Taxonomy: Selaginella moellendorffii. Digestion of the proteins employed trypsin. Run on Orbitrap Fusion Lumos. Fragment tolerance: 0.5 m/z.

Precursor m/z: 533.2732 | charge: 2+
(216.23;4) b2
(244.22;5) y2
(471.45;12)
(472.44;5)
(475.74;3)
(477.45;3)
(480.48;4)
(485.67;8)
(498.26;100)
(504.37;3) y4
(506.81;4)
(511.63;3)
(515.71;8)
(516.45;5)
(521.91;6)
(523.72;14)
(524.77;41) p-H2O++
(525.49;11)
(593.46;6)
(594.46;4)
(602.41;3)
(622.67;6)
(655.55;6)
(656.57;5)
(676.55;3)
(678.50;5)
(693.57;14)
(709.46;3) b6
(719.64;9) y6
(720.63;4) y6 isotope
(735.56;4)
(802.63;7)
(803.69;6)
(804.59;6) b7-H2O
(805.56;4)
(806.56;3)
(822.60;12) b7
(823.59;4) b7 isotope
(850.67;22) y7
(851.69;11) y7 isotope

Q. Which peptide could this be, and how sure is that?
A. SQMSQFLPK
Confidence: confident, 98%
Other contenders: none